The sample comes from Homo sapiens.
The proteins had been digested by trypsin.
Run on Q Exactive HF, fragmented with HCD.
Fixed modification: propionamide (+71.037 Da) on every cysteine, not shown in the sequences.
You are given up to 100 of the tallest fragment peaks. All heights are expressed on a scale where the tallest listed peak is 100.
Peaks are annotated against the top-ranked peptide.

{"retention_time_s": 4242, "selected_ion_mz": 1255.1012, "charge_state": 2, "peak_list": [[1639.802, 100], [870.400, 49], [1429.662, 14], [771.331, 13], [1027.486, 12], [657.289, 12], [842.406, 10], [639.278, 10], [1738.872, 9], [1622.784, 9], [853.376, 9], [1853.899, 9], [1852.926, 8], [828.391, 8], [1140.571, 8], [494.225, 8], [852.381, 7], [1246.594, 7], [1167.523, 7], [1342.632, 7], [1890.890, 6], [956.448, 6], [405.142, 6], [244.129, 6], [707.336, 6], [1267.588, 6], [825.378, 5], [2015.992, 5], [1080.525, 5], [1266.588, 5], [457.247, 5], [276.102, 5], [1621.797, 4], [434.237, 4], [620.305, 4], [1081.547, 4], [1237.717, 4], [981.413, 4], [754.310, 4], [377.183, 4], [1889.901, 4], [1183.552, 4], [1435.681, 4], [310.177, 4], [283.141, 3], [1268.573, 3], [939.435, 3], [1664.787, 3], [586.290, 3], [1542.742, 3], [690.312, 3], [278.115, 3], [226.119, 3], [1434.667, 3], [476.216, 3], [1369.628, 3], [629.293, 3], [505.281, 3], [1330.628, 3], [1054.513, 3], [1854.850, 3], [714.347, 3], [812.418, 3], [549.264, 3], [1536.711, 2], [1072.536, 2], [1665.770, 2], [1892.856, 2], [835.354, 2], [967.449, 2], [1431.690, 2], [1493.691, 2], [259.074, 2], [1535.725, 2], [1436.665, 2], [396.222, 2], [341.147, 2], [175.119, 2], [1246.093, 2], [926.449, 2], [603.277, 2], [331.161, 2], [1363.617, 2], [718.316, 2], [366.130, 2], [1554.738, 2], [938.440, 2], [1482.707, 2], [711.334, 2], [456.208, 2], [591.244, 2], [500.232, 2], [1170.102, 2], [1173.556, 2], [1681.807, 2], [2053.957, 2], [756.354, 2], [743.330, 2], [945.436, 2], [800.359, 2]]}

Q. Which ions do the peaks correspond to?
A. 310.18 y2 +YK; 457.25 y3 +F; 586.29 y4 +E; 714.35 y5 +Q; 828.39 y6 +N; 956.45 y7 +Q; 1027.49 y8 +A; 1140.57 y9 +I; 1342.63 y11 +SD; 1429.66 y12 +S; 1542.74 y13 +I; 1639.80 y14 +P; 1738.87 y15 +V; 1852.93 y16 +N; 2015.99 y17 +Y; 1072.54 y18++ +K; 1173.56 y20++ +SD; 366.13 b3 +YSD; 494.23 b4 +K; 657.29 b5 +Y; 771.33 b6 +N; 870.40 b7 +V; 967.45 b8 +P; 1080.53 b9 +I; 1369.63 b12 +SSD; 1482.71 b13 +I; 1681.81 b15 +AQ; 938.44 y7-H2O; 1621.80 y14-H2O; 1622.78 y14-NH3; 476.22 b4-H2O; 639.28 b5-H2O; 754.31 b6-NH3; 852.38 b7-H2O; 853.38 b7-NH3; 1535.73 b14-H2O; 1536.71 b14-NH3; 1664.79 b15-NH3; 629.29 a5; 842.41 a7; 1246.09 p-H2O++; 1246.59 p-NH3++; 244.13 internal DK; 278.12 internal YN; 331.16 internal SDK; 377.18 internal YNV; 500.23 internal PISSD; 505.28 internal KYNV

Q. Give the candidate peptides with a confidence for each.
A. YSDKYNVPISSDIAQNQEFYK - firm, 99%

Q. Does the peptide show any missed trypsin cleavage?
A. Total missed: 1 (after K4).

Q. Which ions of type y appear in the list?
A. y2, y3, y4, y5, y6, y7, y8, y9, y11, y12, y13, y14, y15, y16, y17, y18 and y20.

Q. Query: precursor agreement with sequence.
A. The calculated m/z comes out at 1255.0977, for an error of +2.8 ppm.